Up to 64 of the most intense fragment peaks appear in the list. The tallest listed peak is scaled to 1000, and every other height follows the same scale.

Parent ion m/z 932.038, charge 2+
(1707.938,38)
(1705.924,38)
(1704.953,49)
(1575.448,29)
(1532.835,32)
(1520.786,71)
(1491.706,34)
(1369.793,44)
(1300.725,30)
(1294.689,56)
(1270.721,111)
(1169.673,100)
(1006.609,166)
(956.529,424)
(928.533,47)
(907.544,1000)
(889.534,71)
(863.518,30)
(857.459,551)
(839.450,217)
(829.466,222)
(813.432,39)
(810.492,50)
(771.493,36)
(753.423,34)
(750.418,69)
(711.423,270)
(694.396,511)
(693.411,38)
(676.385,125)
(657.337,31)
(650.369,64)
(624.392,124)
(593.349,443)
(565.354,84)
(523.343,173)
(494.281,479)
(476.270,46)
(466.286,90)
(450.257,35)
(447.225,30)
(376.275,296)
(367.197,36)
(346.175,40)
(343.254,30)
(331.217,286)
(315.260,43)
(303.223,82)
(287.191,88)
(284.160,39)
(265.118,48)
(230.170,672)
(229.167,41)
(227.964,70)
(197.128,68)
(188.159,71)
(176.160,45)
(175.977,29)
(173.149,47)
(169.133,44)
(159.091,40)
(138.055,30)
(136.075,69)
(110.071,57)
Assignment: (+229.16)-TYVTYVPVSTFK(+229.16) (confidence 99%)
Modified residues: a TMT 6/10/11-plex tag on the N-terminus and a TMT 6/10/11-plex tag on K12
Monoisotopic mass: 1862.0595 Da
Share of listed intensity explained: 83%
Backbone bonds with an ion: 11 of 11
Precursor neutral mass: 1862.061 Da
Peptide ends: one end was not made by the enzyme
Residues whose order the peaks leave open: none
Annotation: immonium Y at 136.075 | internal VP-CO at 169.133 | internal VP at 197.128 | tag ion at 230.170 | internal TY at 265.118 | internal PVS at 284.160 | a1 at 303.223 | b1 at 331.217 | y1 at 376.275 | a2 at 466.286 | b2-H2O at 476.270 | b2 at 494.281 | y2 at 523.343 | a3 at 565.354 | b3 at 593.349 | y3 at 624.392 | b4-H2O at 676.385 | y4-H2O at 693.411 | b4 at 694.396 | y4 at 711.423 | y5 at 810.492 | a5 at 829.466 | b5-H2O at 839.450 | b5 at 857.459 | y6-H2O at 889.534 | y6 at 907.544 | a6 at 928.533 | b6 at 956.529 | y7 at 1006.609 | y8 at 1169.673 | y9 at 1270.721 | y10 at 1369.793

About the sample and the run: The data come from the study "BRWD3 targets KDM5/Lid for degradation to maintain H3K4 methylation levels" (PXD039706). The sample is from Drosophila melanogaster. The sample: material: embryos; time: 18-24 h after egg laying; extract: anti-HA immunoprecipitation; mixed conditions: BRWD3-HA IP and Oregon-R control IP, 3 replicates each. Proteins were subjected to digestion with trypsin. Spectra were acquired by HCD fragmentation; the instrument was Orbitrap Fusion.